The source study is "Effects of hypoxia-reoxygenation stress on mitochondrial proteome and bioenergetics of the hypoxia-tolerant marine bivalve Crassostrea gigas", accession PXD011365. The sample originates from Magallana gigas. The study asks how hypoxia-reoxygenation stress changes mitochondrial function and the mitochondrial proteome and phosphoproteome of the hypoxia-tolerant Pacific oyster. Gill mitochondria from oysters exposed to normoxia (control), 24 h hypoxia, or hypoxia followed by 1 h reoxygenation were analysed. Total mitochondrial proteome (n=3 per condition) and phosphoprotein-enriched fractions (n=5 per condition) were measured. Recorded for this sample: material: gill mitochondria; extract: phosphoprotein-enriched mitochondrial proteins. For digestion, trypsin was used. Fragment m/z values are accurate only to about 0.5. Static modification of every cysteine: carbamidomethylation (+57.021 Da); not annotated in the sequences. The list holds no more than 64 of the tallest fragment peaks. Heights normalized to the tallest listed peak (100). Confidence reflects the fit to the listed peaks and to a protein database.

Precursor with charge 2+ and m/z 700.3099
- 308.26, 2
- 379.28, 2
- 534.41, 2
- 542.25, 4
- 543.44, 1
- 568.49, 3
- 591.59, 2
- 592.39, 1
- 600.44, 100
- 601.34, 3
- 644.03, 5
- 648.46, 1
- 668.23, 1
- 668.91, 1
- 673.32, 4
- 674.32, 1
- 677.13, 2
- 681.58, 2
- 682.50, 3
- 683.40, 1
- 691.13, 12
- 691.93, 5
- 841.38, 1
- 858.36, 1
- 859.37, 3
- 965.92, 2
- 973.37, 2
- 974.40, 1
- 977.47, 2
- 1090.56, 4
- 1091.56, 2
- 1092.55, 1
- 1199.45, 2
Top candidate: LSPENWMYGM(+15.99)R (prob. 98%)
Measured neutral mass: 1398.605 Da | Residues the ladder does not order: P3-E4, Y8-R11
Peaks accounted for: 542.25 y4, 543.44 y4+i, 600.44 y9^2, 644.03 y10^2, 673.32 y5, 674.32 y5+i, 691.13 parent-H2O^2, 858.36 b7, 859.37 y6, 973.37 y7, 974.40 y7+i, 1199.45 y9